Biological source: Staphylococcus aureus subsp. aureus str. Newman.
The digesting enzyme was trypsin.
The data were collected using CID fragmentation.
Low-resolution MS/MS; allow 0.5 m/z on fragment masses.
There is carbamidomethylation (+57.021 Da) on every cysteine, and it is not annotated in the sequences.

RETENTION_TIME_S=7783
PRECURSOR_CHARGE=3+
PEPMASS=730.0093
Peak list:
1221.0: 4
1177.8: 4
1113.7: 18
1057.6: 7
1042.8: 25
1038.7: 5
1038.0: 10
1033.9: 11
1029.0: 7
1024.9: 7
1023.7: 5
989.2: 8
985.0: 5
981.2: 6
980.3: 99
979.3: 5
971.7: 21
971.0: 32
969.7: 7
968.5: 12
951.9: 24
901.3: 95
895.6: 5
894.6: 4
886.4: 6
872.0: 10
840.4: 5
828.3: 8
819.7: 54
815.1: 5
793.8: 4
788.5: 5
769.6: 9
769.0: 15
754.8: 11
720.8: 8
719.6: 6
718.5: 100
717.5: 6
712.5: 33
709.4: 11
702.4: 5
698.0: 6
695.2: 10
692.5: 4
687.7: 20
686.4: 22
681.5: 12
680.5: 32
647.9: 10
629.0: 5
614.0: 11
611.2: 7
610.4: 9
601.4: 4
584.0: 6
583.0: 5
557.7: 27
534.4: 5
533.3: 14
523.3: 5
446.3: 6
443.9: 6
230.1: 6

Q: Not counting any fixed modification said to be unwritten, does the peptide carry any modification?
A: Yes. Modification(s): a heavy SILAC label on K18.

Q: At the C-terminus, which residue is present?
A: Lysine [K].

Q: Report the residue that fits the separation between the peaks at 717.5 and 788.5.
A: The two peaks differ by 71.0; this matches alanine (A), residue mass 71.0.

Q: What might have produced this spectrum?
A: NDGTYTYFLPDIAYHFDK[Label:13C(6)15N(2)]
Confidence: 0.99
Also possible: none close

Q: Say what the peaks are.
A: 717.5 y5, 788.5 y6, 1113.7 y9, 557.7 y9 2+, 614.0 y10 2+, 687.7 y11 2+, 769.0 y12 2+, 819.7 y13 2+, 951.9 y15 2+, 980.3 y16 2+, 1038.0 y17 2+, 230.1 b2, 886.4 b15 2+, 971.0 y16-H2O 2+, 533.3 b5-H2O, 901.3 y14 2+ or y7, 534.4 b5-H2O isotope

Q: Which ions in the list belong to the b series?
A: b2 and b15.

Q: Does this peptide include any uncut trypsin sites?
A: Zero missed sites.